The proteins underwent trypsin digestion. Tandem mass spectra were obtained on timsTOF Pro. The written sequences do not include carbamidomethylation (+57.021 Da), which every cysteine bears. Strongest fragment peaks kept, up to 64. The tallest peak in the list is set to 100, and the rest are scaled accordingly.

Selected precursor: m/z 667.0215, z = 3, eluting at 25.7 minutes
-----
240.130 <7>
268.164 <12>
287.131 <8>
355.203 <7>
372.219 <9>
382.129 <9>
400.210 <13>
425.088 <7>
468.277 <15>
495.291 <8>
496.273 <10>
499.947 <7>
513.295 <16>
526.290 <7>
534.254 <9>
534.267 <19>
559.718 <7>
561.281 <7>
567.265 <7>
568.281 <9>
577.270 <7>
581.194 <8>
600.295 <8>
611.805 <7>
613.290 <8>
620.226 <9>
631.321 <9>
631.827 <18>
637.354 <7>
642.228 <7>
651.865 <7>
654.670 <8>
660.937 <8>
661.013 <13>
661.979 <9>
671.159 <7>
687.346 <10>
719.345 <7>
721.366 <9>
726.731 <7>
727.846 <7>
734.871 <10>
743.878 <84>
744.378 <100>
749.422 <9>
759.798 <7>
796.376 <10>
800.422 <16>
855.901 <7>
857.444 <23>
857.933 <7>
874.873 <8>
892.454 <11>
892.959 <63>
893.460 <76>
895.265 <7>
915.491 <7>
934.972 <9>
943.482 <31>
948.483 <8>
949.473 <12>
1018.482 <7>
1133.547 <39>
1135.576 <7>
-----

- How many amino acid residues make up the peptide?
  Residue count: 20.

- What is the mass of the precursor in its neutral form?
  1998.043 Da, from (m/z − 1.00728) × 3.

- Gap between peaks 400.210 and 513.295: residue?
  A difference of 113.085 is observed; it matches leucine or isoleucine (L/I), residue mass 113.084.

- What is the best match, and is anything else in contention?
  ITANLPQKPSGGTSICGGLK
Confidence: confident
Alternative assignments: none close

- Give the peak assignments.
  268.164 is b3-H2O; 287.131 is internal TAN; 372.219 is a4; 400.210 is b4; 495.291 is b5-H2O; 496.273 is b5-NH3; 513.295 is b5; 534.267 is y5; 631.321 is y13++; 661.013 is parent-H2O+++; 721.366 is b7-NH3; 734.871 is y15-H2O++; 743.878 is y15++; 744.378 is y15++ 13C; 800.422 is y16++; 857.444 is y17++; 892.454 is y9; 892.959 is y18++; 893.460 is y18++ 13C; 934.972 is y19-NH3++; 943.482 is y19++; 949.473 is y10; 1018.482 is y11-H2O; 1133.547 is y12

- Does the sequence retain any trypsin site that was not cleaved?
  No, none.